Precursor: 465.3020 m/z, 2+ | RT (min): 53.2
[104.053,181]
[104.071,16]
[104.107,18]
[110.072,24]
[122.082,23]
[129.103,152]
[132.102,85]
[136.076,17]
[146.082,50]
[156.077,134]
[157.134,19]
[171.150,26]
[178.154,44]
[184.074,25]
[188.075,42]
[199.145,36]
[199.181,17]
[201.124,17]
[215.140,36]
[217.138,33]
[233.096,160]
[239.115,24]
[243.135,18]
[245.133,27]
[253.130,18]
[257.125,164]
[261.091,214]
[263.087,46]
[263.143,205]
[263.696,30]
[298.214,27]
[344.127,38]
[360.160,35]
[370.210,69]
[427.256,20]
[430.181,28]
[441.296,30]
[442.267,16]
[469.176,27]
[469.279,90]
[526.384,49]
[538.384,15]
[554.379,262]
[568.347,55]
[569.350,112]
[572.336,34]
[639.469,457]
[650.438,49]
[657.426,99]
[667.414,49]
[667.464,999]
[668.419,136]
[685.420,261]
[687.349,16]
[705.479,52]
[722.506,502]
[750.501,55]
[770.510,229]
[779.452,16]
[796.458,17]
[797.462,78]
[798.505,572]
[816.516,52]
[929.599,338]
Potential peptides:
- KRGVLLML | 95%
PTMs: none
Explained intensity: 51%
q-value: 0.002
From protein: DNA replication licensing factor MCM6 (MCM6, Q14566)
Protein positions: 365-372
Protein's organism: Homo sapiens
Order taken from the database: K1-V4
Matched peaks: 132.10 y1; 263.14 y2; 441.30 b4; 554.38 b5; 667.46 b6; 798.51 b7; 245.13 y2-H2O; 650.44 b6-NH3; 526.38 a5; 639.47 a6; 770.51 a7; 929.60 parent; 104.05 imm. M
Probable co-eluting peptide: MEVVVITH, charge 2, m/z 464.25; its peaks: 156.08 y1; 257.13 y2; 261.09 b2; 360.16 b3; 370.21 y3; 469.28 y4; 568.35 y5; 667.41 y6; 796.46 y7

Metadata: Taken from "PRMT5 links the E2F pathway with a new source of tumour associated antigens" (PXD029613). The sample was obtained from Homo sapiens. Recorded for this sample: strain: HCT116; material: colon cancer cells. The peptides were analyzed without enzymatic digestion. MS instrument: Orbitrap Fusion Lumos.